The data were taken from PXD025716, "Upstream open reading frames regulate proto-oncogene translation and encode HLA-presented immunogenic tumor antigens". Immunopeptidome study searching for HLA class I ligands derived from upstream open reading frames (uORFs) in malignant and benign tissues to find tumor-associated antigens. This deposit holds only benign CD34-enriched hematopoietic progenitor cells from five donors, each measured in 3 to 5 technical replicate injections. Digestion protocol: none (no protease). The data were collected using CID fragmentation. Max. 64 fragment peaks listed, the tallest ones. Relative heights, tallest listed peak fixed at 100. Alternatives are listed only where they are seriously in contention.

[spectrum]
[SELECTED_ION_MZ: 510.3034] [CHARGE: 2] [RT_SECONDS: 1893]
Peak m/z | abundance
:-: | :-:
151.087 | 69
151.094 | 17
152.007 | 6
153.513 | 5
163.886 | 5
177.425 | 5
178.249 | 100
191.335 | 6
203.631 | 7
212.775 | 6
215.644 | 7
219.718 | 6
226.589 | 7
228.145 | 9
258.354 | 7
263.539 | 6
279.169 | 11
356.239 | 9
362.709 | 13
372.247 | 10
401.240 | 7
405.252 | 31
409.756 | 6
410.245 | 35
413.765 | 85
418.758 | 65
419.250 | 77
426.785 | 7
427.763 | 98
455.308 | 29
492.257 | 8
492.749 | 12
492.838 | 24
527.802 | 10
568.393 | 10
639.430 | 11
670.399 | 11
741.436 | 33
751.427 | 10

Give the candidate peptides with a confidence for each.
RAKVSQALF
Estimated probability: 0.99
Other possibilities: none

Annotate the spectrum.
228.145 (b2); 279.169 (y2); 356.239 (b3); 362.709 (b7-17^2+); 418.758 (b8-18^2+); 419.250 (b8-17^2+); 427.763 (b8^2+); 455.308 (b4); 670.399 (b6); 741.436 (b7)

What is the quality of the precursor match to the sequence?
The m/z should be 510.3035 in theory, so the error is -0.1 ppm.